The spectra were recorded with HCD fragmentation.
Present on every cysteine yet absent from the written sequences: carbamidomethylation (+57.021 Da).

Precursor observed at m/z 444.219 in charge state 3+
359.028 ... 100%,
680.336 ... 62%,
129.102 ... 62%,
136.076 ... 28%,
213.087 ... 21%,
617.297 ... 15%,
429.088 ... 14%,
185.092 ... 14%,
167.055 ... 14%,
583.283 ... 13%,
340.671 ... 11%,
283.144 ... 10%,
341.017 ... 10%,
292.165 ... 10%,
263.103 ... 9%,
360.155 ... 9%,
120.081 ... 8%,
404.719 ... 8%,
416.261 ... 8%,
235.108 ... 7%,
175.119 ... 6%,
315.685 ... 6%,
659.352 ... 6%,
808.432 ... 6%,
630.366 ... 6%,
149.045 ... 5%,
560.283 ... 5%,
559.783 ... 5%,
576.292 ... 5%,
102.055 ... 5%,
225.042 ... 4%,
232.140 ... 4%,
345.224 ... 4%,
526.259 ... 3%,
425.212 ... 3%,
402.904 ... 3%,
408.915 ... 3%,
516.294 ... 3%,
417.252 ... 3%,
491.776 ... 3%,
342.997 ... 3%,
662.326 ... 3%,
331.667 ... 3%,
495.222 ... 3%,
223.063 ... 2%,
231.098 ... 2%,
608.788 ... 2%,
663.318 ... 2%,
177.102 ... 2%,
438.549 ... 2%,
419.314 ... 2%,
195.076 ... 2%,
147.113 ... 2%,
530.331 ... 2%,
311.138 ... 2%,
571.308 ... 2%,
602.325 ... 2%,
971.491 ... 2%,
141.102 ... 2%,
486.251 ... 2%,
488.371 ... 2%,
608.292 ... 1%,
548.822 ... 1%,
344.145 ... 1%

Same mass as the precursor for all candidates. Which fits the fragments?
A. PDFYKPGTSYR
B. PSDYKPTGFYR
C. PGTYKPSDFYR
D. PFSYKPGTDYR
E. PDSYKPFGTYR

A; PDFYKPGTSYR. Matching b and y ions: 14 for A, 3 for B, 2 for C, 3 for D and 4 for E.

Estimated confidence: 99%
Annotated peaks: y1 175.119, y3 425.212, y4 526.259, y5 583.283, y6 680.336, y6(2+) 340.671, y7 808.432, y7(2+) 404.719, y8 971.491, y8(2+) 486.251, y9(2+) 559.783, y10(2+) 617.297, b2 213.087, b3 360.155, y6-18 662.326, y6-18(2+) 331.667, y10-18(2+) 608.292, y10-17(2+) 608.788, b2-18 195.076, a2 185.092, internal-DF-28 235.108, internal-DF 263.103, internal-FY-28 283.144, internal-YK 292.165, internal-FY 311.138, immonium F 120.081, immonium Y 136.076, y9(2+) M+1 560.283